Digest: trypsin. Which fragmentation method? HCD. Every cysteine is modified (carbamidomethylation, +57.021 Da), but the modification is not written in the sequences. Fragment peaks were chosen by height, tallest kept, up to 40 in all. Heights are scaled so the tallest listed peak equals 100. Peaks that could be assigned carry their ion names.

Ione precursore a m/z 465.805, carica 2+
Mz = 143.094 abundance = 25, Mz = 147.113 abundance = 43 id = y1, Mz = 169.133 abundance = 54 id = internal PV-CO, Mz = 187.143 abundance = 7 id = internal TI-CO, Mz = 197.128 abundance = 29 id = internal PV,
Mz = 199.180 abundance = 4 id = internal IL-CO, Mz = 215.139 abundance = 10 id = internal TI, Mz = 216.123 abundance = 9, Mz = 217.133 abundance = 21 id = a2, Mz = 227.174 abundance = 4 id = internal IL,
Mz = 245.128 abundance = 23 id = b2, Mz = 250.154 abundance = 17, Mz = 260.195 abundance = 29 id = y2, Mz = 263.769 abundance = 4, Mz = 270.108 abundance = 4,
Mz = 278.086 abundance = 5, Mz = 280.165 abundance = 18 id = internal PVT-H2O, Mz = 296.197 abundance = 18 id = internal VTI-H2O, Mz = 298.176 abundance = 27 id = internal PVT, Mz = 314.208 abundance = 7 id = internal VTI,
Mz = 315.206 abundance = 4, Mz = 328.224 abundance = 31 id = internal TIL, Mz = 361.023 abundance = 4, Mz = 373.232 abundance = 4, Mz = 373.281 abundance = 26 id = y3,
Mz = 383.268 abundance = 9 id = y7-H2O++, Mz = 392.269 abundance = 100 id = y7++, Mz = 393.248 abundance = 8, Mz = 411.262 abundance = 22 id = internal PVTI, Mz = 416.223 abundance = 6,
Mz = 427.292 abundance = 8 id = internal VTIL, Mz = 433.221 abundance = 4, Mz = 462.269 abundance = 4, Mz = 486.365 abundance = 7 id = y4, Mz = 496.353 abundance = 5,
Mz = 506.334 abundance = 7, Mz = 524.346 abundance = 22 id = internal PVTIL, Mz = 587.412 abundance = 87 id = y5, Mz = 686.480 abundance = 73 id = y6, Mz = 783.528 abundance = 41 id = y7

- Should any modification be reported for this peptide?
  No modification to report.

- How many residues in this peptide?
  It contains 8 residues.

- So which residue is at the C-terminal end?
  Lysine, K.

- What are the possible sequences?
  #1 FPVTILLK (0.99)

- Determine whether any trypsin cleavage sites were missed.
  No site was missed.

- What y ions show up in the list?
  y1, y2, y3, y4, y5, y6 and y7.